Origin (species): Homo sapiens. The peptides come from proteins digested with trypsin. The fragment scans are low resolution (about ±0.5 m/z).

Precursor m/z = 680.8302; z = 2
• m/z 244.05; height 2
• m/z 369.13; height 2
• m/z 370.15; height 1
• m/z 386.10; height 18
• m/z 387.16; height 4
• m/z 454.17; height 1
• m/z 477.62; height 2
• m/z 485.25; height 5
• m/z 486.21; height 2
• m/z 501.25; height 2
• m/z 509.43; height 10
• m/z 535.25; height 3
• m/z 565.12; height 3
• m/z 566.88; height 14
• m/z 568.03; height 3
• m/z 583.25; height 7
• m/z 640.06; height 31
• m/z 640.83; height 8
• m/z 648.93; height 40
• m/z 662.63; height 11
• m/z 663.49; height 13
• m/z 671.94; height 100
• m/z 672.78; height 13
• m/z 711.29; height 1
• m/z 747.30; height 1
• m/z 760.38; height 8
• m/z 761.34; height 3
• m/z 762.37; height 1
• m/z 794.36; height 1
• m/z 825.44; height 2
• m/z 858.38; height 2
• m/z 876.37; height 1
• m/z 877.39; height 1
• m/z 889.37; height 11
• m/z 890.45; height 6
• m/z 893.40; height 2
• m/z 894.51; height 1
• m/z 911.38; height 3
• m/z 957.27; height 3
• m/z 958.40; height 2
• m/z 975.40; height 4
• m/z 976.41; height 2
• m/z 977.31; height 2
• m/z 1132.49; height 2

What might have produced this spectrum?
EVDKEQM(ox)VPNR
How sure: confident, 99%

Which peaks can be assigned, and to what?
386.10 is y3, 387.16 is y3 13C, 454.17 is b4-18, 485.25 is y4, 486.21 is y4 13C, 509.43 is y8^2, 566.88 is y9^2, 583.25 is b5-18, 671.94 is p-18^2, 711.29 is b6-18, 760.38 is y6, 761.34 is y6 13C, 876.37 is b7, 877.39 is b7 13C, 889.37 is y7, 890.45 is y7 13C, 957.27 is b8-18, 975.40 is b8, 976.41 is b8 13C

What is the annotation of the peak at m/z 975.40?
That's b8 at m/z 975.40, in other words the first 8 residues (EVDKEQMV), charge 1+.

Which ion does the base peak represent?
m/z 671.94 is identified as p-18^2, representing the whole peptide after loss of water.

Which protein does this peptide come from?
E3 ubiquitin-protein ligase RNF168 (RNF168, Q8IYW5), residues 456 to 466.